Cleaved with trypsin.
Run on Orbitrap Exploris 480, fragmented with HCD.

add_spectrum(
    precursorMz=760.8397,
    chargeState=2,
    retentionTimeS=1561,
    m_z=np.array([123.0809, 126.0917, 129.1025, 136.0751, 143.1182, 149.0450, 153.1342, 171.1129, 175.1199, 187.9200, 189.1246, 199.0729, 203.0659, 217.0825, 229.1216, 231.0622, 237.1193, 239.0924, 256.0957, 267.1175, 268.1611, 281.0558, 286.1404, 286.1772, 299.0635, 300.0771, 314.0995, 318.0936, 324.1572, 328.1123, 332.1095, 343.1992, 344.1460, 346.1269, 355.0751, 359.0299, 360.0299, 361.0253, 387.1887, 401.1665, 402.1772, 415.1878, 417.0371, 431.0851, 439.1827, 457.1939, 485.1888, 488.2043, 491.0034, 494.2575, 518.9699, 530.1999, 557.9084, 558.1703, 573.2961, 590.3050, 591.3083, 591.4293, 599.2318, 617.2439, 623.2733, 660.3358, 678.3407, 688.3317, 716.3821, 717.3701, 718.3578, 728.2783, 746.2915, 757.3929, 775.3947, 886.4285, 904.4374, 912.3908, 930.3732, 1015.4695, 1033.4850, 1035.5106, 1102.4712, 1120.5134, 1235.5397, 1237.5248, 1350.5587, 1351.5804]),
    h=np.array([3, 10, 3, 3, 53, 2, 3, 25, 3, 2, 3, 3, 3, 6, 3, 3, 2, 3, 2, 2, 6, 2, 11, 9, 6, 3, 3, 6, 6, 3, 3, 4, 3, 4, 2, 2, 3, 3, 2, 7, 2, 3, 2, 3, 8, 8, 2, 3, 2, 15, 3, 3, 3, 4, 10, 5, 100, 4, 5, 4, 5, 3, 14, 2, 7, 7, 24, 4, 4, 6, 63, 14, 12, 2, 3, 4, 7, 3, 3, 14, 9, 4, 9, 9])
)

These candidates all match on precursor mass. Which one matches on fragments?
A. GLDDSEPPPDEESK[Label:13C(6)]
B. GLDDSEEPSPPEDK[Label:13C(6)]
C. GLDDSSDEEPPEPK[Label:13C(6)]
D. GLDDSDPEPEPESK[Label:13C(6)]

It's B: GLDDSEEPSPPEDK[Label:13C(6)]. Matched b and y ions: 11 for A, 18 for B, 9 for C and 9 for D.

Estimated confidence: high, 99%
Matched peaks: [(143.12, "a2"), (153.13, "y1"), (171.11, "b2"), (199.07, "SE-H2O internal"), (203.07, "DS internal"), (217.08, "SE internal"), (231.06, "DD internal"), (268.16, "y2"), (286.14, "b3"), (314.10, "DSE-H2O internal"), (318.09, "DDS internal"), (324.16, "PPE internal"), (328.11, "SEE-H2O internal"), (332.11, "DSE internal"), (344.15, "LDD internal"), (346.13, "SEE internal"), (401.17, "b4"), (439.18, "PPED internal"), (488.20, "b5"), (494.26, "y4"), (573.30, "y5-H2O"), (591.31, "y5"), (599.23, "b6-H2O"), (617.24, "b6"), (623.27, "PSPPED internal"), (660.34, "y6-H2O"), (678.34, "y6"), (728.28, "b7-H2O"), (746.29, "b7"), (757.39, "y7-H2O"), (775.39, "y7"), (886.43, "y8-H2O"), (904.44, "y8"), (930.37, "b9"), (1015.47, "y9-H2O"), (1033.49, "y9"), (1120.51, "y10"), (1235.54, "y11"), (1350.56, "y12")]